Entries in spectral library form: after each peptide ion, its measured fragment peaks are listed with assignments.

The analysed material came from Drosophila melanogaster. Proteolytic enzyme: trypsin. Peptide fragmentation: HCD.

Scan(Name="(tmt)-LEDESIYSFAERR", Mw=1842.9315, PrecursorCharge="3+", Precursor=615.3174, ms2=[(110.072,5),(112.087,16,"Imm-R-NH3"),(115.087,7),(116.071,5),(120.081,26,"Imm-F"),(136.076,100,"Imm-Y"),(147.113,6),(157.109,5,"y1-H2O+"),(157.134,8),(158.093,9,"y1-NH3+"),(158.131,4),(159.077,11),(166.114,31,"y2++"),(171.113,4),(173.129,7),(175.119,76,"y1+"),(185.093,4),(185.129,5),(187.072,26),(199.072,7,"ES-H2O internal"),(201.087,5,"AE internal"),(207.113,7,"SF-CO internal"),(213.088,4),(217.083,6,"ES internal"),(223.108,5),(230.170,36,"intact tag"),(235.109,6,"SF internal"),(242.151,6),(243.134,4),(244.093,44),(245.077,7,"ED internal"),(245.181,14),(248.181,63),(289.134,4),(299.172,5),(314.194,7,"y2-NH3+"),(315.167,13),(315.260,10,"a1+"),(331.221,9,"y2+"),(339.689,6,"y5++"),(343.163,8),(343.255,15,"b1+"),(370.210,4),(383.206,5,"y6++"),(416.263,4),(442.323,4),(443.328,9),(464.737,7,"y7++"),(472.299,15,"b2+"),(490.356,8),(514.274,12,"y4-NH3+"),(516.336,4),(522.267,4),(526.363,4),(531.301,5,"y4+"),(544.332,4),(544.375,18),(564.796,7,"y9++"),(587.326,61,"b3+"),(591.291,7),(609.300,9),(618.338,4),(620.312,5,"y10-H2O++"),(629.317,14,"y10++"),(661.343,13,"y5-NH3+"),(678.369,6,"y5+"),(686.829,5,"y11++"),(688.376,10,"a4+"),(692.316,4),(693.318,5),(703.394,22),(705.369,8),(716.369,56,"b4+"),(748.376,33,"y6-NH3+"),(751.351,6,"y12++"),(754.354,7),(765.402,13,"y6+"),(772.364,11),(774.431,36),(775.405,22,"a5+"),(785.391,29,"b5-H2O+"),(803.401,79,"b5+"),(807.895,4),(834.904,4),(843.410,8),(844.424,8),(857.384,5),(868.434,9),(886.440,4),(887.515,31),(888.491,10,"a6+"),(898.477,7,"b6-H2O+"),(911.440,31,"y7-NH3+"),(916.486,19,"b6+"),(928.467,12,"y7+"),(972.481,4),(1024.521,6,"y8-NH3+"),(1043.610,4),(1079.548,4,"b7+"),(1111.555,6,"y9-NH3+")])
Estimated probability: 99%

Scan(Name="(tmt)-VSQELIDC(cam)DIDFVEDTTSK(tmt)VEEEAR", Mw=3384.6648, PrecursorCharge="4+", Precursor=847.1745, ms2=[(110.072,8),(120.081,39,"Imm-F"),(133.043,9,"Imm-C(cam)"),(133.061,10),(136.076,50),(158.093,6,"y1-NH3+"),(159.077,9),(159.092,68),(175.119,33,"y1+"),(185.056,9),(197.129,6),(201.124,15,"ID-CO internal"),(219.150,8),(225.124,6),(229.119,12,"ID internal"),(230.171,30,"intact tag"),(235.108,12,"DF-CO internal"),(242.114,11),(242.151,6),(243.109,14),(244.094,7),(246.157,16,"y2+"),(248.071,7,"DC(cam)-CO internal"),(262.151,7),(263.103,8,"DF internal"),(276.065,23,"DC(cam) internal"),(278.114,9),(300.083,19),(301.208,6),(322.156,7),(329.239,12,"b1+"),(337.190,8),(344.146,8,"DID internal"),(371.737,8),(375.200,8,"y3+"),(389.149,8,"IDC(cam) internal"),(391.093,20,"DC(cam)D internal"),(416.272,7,"b2+"),(430.251,10),(442.324,7),(457.762,10),(493.281,10),(501.288,9),(504.177,13,"IDC(cam)D internal"),(504.242,6,"y4+"),(544.331,25,"b3+"),(545.312,6,"y7++"),(549.794,8),(550.296,16),(558.310,23),(588.826,7,"y8++"),(614.409,12),(620.364,9),(633.295,19),(639.349,11,"y9++"),(643.400,8),(645.378,15,"a4+"),(671.392,37),(671.433,8),(673.373,100,"b4+"),(689.874,44,"y10++"),(732.358,13,"y6+"),(742.469,9),(747.387,17,"y11++"),(758.466,13,"a5+"),(772.442,17),(786.458,77,"b5+"),(802.904,6,"y12-H2O++"),(803.401,10,"y12-NH3++"),(811.909,37,"y12++"),(829.460,14),(830.473,14),(857.497,6),(861.443,22,"y13++"),(890.433,18),(899.543,29,"b6+"),(902.519,8),(912.500,24),(914.514,18),(930.512,32),(934.978,34,"y14++"),(985.554,33),(992.491,44,"y15++"),(1014.571,17,"b7+"),(1019.478,10),(1049.036,10,"y16++"),(1089.600,8),(1098.654,9),(1106.548,8,"y17++"),(1116.591,10),(1117.593,12),(1182.542,9),(1186.560,9,"y18++"),(1244.077,6,"y19++"),(1289.628,17,"b9+"),(1340.606,9),(1394.696,6),(1441.656,8),(1622.802,9,"y12+"),(3355.315,6)])
Estimated probability: 99%

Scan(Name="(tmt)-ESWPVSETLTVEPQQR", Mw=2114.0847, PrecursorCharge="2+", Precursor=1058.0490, ms2=[(115.087,3),(116.071,4),(143.837,3),(158.093,6,"y1-NH3+"),(159.092,5,"Imm-W"),(169.134,12,"PV-CO internal"),(173.150,3),(175.119,29,"y1+"),(176.160,5),(188.160,4),(197.129,5,"PV internal"),(198.124,4,"PQ-CO internal"),(201.124,4,"TV internal"),(226.119,14,"PQ internal"),(227.103,4,"EP internal"),(227.855,11),(230.170,42,"intact tag"),(243.146,7),(268.141,3),(269.125,6),(284.161,5,"PVS internal"),(286.151,16,"y2-NH3+"),(303.178,6,"y2+"),(331.218,29,"a1+"),(337.152,8),(354.178,11,"PQQ internal"),(359.213,58,"b1+"),(380.157,5),(413.204,7,"PVSE internal"),(416.234,3),(418.250,26,"a2+"),(428.236,10,"b2-H2O+"),(446.246,99,"b2+"),(494.236,7),(496.240,7),(511.263,26,"y4-NH3+"),(514.254,10,"PVSET internal"),(528.290,100,"y4+"),(558.326,5),(586.320,8),(595.310,4),(600.320,4),(602.314,4),(604.331,70,"a3+"),(609.327,5),(614.314,14,"b3-H2O+"),(621.327,3),(627.337,3,"PVSETL internal"),(632.326,53,"b3+"),(657.332,9,"y5+"),(710.374,6),(729.377,6,"b4+"),(756.401,9,"y6+"),(800.453,5,"a5+"),(828.448,11,"b5+"),(857.449,8,"y7+"),(898.468,3),(916.483,4),(939.552,4),(970.533,6,"y8+"),(971.537,6,"y8+ M+1"),(1036.542,5),(1044.525,5,"b7+"),(1045.524,9),(1049.552,4),(1052.627,4),(1071.582,14,"y9+"),(1072.581,16,"y9+ M+1"),(1127.561,6,"b8-H2O+"),(1145.574,6,"b8+"),(1146.576,7,"b8+ M+1"),(1200.624,5,"y10+"),(1201.623,6,"y10+ M+1"),(1241.647,3),(1258.659,5,"b9+"),(1287.654,16,"y11+"),(1288.663,21,"y11+ M+1"),(1342.693,7),(1359.699,7,"b10+"),(1360.702,8,"b10+ M+1"),(1386.719,4,"y12+"),(1387.725,10),(1440.748,7,"b11-H2O+"),(1466.768,11),(1467.746,4),(1483.780,51,"y13+"),(1483.930,6),(1484.781,93),(1588.820,6),(1669.851,6,"y14+"),(1670.860,12),(1756.892,4,"y15+"),(1757.894,26),(1886.931,8),(1913.947,5),(1941.946,4),(1943.956,5),(1957.972,25),(1960.982,11),(1961.983,16)])
Estimated probability: 99%

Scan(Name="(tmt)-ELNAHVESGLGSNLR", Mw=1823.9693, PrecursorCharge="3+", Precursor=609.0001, ms2=[(110.072,100,"Imm-H"),(112.087,4,"Imm-R-NH3"),(115.087,2),(119.049,3),(120.081,5),(136.076,44),(141.066,3),(143.118,2),(147.113,3),(155.082,3),(158.093,6,"y1-NH3+"),(159.077,5),(173.150,3),(175.119,18,"y1+"),(181.109,3),(186.088,4,"NA internal"),(187.072,4),(200.103,3),(200.140,2,"LN-CO internal"),(201.124,3),(209.140,2,"HV-CO internal"),(216.098,2),(223.108,2),(228.135,2,"LN internal"),(230.170,26,"intact tag"),(233.093,4),(237.135,2,"HV internal"),(240.135,2),(248.181,2),(249.161,2),(255.109,2),(258.109,2),(259.104,2,"GSN internal"),(271.177,2,"y2-NH3+"),(279.658,3),(283.141,2),(288.204,2,"y2+"),(301.207,2),(315.178,6),(331.219,4,"a1+"),(346.176,2),(354.178,2),(359.213,11,"b1+"),(375.213,3),(376.277,20),(377.241,2),(383.725,17),(385.221,2,"y3-NH3+"),(386.261,4),(397.722,7,"b5++"),(400.276,3),(444.303,2,"a2+"),(447.257,2,"b6++"),(447.314,18),(457.300,3),(457.335,3),(472.298,7,"b2+"),(480.259,2),(487.272,13),(497.282,2),(511.779,2,"b7++"),(530.315,5),(546.301,4,"y5+"),(552.307,2),(558.311,27),(558.347,4,"a3+"),(562.357,4),(572.399,2),(576.357,6),(585.361,3),(586.341,39,"b3+"),(601.354,3),(629.347,24),(629.385,13,"a4+"),(633.379,20),(646.375,7),(657.379,51,"b4+"),(699.380,2,"y7-NH3+"),(700.383,10),(704.416,6),(716.406,5,"y7+"),(720.416,2),(729.411,7),(741.286,3),(757.406,43),(766.443,3,"a5+"),(791.448,9),(794.436,4,"b5+"),(803.439,15,"y8+"),(828.317,3),(842.495,2),(870.490,11),(914.470,5,"y9-H2O+"),(932.482,18,"y9+"),(954.513,2),(955.512,2),(1013.400,2),(1031.550,11,"y10+"),(1058.562,2),(1062.637,2)])
Estimated probability: 90%

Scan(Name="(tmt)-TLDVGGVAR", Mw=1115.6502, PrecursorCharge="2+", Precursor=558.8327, ms2=[(110.072,20),(112.087,13,"Imm-R-NH3"),(114.066,8),(115.087,10),(116.071,15),(120.081,7),(136.076,8),(147.113,10),(156.114,4),(157.097,3),(157.109,4,"y1-H2O+"),(157.134,4),(158.093,29,"y1-NH3+"),(159.092,20),(173.150,7),(175.119,100,"y1+"),(176.160,6),(185.093,3),(185.129,4),(186.124,3),(186.153,5),(188.071,7),(188.160,7),(205.097,3),(212.103,4),(214.119,7,"VGG internal"),(216.098,6),(229.130,17,"y2-NH3+"),(229.167,4),(230.170,54,"intact tag"),(246.156,4,"y2+"),(248.181,3),(262.661,8),(271.164,6),(271.177,9),(273.213,10),(276.659,11),(285.156,4,"GGVA internal"),(285.193,4),(287.193,3),(301.152,3),(301.207,4),(303.223,5,"a1+"),(311.170,9),(320.175,10),(329.146,3,"DVGG internal"),(331.218,14,"b1+"),(332.690,4),(335.193,6),(342.215,3),(344.214,4),(345.198,17),(358.213,5),(358.230,7),(376.276,10),(397.212,4),(414.293,4),(415.251,11),(429.268,6),(430.284,4),(442.244,4,"y5-NH3+"),(444.303,7,"b2+"),(458.237,11),(458.281,11),(459.275,10),(463.309,3),(487.345,3),(513.361,3),(515.304,3),(528.336,6),(536.819,6),(541.319,11,"b3-H2O+"),(549.829,4,"parent-H2O++"),(552.309,4),(576.357,4),(642.406,3),(657.377,5),(658.398,6,"b4+"),(659.391,9),(669.379,3),(673.364,10,"y7+"),(685.373,18),(687.389,26),(715.421,11,"b5+"),(730.430,4),(744.447,5,"a6+"),(758.426,27),(772.446,44,"b6+"),(786.448,11,"y8+"),(829.463,19),(843.459,5),(843.517,9,"a7+"),(871.512,9,"b7+"),(887.496,16),(941.508,9),(942.548,4,"b8+"),(944.518,7),(958.534,51),(961.544,31),(962.541,39)])
Estimated probability: 99%

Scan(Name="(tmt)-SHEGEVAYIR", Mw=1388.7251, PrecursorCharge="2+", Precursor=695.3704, ms2=[(110.072,44,"Imm-H"),(112.087,10,"Imm-R-NH3"),(115.087,7),(116.071,12),(136.076,44,"Imm-Y"),(155.126,14),(156.114,10),(156.123,9),(157.109,4,"y1-H2O+"),(158.093,18,"y1-NH3+"),(158.130,6),(159.092,8),(169.134,5),(173.150,16),(175.119,100,"y1+"),(175.157,6),(186.153,13),(188.160,8),(199.181,5),(225.099,7),(230.170,89,"intact tag"),(235.108,7,"AY internal"),(239.114,7,"HE-CO internal"),(242.150,5),(249.160,15,"YI-CO internal"),(267.109,12,"HE internal"),(271.177,19,"y2-NH3+"),(276.659,6),(277.155,5,"YI internal"),(286.140,5,"GEV internal"),(288.204,10,"y2+"),(289.208,22,"a1+"),(292.156,7),(311.170,5),(317.203,31,"b1+"),(320.175,8),(320.667,16),(346.688,5),(355.694,5),(357.177,5,"GEVA internal"),(371.191,17),(376.277,8),(385.188,91,"b5++"),(397.212,6),(411.236,5),(415.251,6),(420.725,25),(425.717,8,"b6-H2O++"),(426.267,15,"a2+"),(434.241,12,"y3-NH3+"),(434.723,59,"b6++"),(436.252,5,"b2-H2O+"),(438.731,6),(451.267,8,"y3+"),(453.174,7,"HEGE internal"),(454.262,24,"b2+"),(463.309,9),(470.241,32,"b7++"),(522.305,12,"y4+"),(537.273,4,"y9++"),(552.243,5),(552.311,5),(555.310,11,"a3+"),(583.305,23,"b3+"),(591.368,5),(615.251,5),(621.373,33,"y5+"),(623.279,5),(640.326,13,"b4+"),(686.365,11,"parent-H2O++"),(686.890,6),(710.312,4),(714.318,5),(719.429,4),(741.374,21,"a5+"),(750.417,5,"y6+"),(767.342,4),(769.369,61,"b5+"),(785.356,7),(786.344,6),(807.438,63,"y7+"),(840.443,11,"a6+"),(868.438,37,"b6+"),(911.482,6,"a7+"),(918.472,5,"y8-H2O+"),(936.481,42,"y8+"),(939.476,53,"b7+"),(948.419,5),(1056.516,5,"y9-NH3+"),(1073.540,36,"y9+"),(1102.539,21,"b8+"),(1160.572,33),(1214.584,9),(1215.587,9),(1216.605,6),(1217.596,25),(1231.608,17),(1232.609,52),(1234.619,66),(1235.617,98)])
Estimated probability: 99%